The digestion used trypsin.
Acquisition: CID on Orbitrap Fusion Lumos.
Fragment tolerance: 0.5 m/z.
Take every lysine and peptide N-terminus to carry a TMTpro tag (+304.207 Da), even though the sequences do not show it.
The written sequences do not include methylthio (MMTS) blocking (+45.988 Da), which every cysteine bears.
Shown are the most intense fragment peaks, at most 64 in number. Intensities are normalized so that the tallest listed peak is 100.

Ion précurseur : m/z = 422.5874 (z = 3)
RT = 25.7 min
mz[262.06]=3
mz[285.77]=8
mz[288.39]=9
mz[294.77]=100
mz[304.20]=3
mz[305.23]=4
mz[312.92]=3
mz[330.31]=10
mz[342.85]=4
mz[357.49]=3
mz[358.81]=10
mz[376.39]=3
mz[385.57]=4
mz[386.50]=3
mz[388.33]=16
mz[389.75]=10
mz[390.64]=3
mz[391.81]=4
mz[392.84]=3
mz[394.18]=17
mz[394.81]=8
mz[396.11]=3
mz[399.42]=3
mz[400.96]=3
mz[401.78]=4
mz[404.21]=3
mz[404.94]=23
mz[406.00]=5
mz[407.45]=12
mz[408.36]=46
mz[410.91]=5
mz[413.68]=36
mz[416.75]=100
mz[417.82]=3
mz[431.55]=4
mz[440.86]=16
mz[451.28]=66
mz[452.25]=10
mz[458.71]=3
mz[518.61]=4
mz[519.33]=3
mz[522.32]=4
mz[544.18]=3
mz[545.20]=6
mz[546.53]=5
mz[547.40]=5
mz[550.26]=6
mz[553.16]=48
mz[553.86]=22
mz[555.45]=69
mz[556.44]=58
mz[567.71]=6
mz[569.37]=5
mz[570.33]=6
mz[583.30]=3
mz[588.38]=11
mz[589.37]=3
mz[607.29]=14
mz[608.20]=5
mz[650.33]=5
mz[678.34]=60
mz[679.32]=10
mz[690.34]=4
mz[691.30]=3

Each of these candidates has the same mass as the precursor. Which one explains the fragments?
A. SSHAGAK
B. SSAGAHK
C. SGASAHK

Result: B, SSAGAHK.

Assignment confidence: 99%
Peak identities: 451.28 -> y1 | 588.38 -> y2 | 294.77 -> y2^2+ | 330.31 -> y3^2+ | 358.81 -> y4^2+ | 394.18 -> y5^2+ | 550.26 -> b3 | 607.29 -> b4 | 678.34 -> b5 | 408.36 -> b6^2+ | 522.32 -> a3 | 416.75 -> prec-H2O^3+ | 452.25 -> y1 iso1 | 589.37 -> y2 iso1 | 608.20 -> b4 iso1 | 679.32 -> b5 iso1